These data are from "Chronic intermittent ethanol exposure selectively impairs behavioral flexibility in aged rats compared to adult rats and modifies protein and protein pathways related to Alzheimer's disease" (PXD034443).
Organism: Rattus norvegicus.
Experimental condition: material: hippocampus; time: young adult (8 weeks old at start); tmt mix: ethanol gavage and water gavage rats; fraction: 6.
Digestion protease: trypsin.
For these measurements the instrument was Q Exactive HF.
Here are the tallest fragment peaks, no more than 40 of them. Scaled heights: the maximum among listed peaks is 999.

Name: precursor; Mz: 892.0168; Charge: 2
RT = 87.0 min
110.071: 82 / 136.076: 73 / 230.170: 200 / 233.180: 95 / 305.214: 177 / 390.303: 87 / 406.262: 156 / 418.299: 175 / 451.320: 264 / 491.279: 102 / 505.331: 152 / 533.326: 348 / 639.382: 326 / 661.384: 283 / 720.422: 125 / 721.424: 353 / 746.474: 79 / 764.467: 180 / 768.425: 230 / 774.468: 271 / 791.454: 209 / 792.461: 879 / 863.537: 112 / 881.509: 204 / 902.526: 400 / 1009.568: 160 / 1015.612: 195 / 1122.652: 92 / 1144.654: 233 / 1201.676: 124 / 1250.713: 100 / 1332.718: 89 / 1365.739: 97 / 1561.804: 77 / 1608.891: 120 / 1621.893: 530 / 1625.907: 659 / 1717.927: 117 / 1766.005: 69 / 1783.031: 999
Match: (tmtpro)-LDQLQLEGMK(tmtpro)
How sure: near certain
Modified residues: a TMTpro tag on the N-terminus and a TMTpro tag on K10
Chemical formula: C66[13C]14H137N15[15N]4O23S
Monoisotopic mass: 1782.0207 Da
Precursor mass error: -0.9 ppm
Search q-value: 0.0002
Order not shown by the fragments: none
Fragment matches:
110.071: 82 [?] / 136.076: 73 [?] / 230.170: 200 [?] / 233.180: 95 [?] / 305.214: 177 [cleaved tag] / 390.303: 87 [a1] / 406.262: 156 [?] / 418.299: 175 [b1] / 451.320: 264 [y1] / 491.279: 102 [?] / 505.331: 152 [a2] / 533.326: 348 [b2] / 639.382: 326 [y3] / 661.384: 283 [b3] / 720.422: 125 [?] / 721.424: 353 [?] / 746.474: 79 [a4] / 764.467: 180 [?] / 768.425: 230 [y4] / 774.468: 271 [b4] / 791.454: 209 [?] / 792.461: 879 [?] / 863.537: 112 [?] / 881.509: 204 [y5] / 902.526: 400 [b5] / 1009.568: 160 [y6] / 1015.612: 195 [b6] / 1122.652: 92 [y7] / 1144.654: 233 [b7] / 1201.676: 124 [b8] / 1250.713: 100 [y8] / 1332.718: 89 [b9] / 1365.739: 97 [y9] / 1561.804: 77 [?] / 1608.891: 120 [?] / 1621.893: 530 [?] / 1625.907: 659 [?] / 1717.927: 117 [?] / 1766.005: 69 [?] / 1783.031: 999 [p]